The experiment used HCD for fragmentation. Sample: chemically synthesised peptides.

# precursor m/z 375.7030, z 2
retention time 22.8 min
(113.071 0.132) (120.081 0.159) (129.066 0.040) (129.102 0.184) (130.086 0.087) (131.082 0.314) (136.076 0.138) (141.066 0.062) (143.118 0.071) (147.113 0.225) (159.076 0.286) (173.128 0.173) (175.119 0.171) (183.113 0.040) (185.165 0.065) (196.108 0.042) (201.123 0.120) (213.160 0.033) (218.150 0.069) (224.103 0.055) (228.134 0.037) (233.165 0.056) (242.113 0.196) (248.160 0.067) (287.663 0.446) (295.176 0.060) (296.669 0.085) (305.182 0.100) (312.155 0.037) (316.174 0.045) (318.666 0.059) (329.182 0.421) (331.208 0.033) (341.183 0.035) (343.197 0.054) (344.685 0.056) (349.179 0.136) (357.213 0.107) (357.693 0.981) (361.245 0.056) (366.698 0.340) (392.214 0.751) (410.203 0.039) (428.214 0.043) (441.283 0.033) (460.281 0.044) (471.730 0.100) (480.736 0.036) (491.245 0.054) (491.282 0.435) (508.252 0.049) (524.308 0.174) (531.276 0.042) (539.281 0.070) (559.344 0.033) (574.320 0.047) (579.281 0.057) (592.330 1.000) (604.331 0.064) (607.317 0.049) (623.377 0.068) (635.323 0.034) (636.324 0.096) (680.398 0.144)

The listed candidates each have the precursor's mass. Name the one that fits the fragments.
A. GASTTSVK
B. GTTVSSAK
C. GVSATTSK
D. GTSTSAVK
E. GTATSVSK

It's B: GTTVSSAK.

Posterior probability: 0.99
Peaks accounted for:
m/z 147.113: y1
m/z 218.150: y2
m/z 305.182: y3
m/z 392.214: y4
m/z 491.282: y5
m/z 592.330: y6
m/z 296.669: y6^2+
m/z 159.076: b2
m/z 129.102: y1-18
m/z 130.086: y1-17
m/z 201.123: y2-17
m/z 574.320: y6-18
m/z 287.663: y6-18^2+
m/z 141.066: b2-18
m/z 242.113: b3-18
m/z 341.183: b4-18
m/z 428.214: b5-18
m/z 131.082: a2
m/z 366.698: prec-18^2+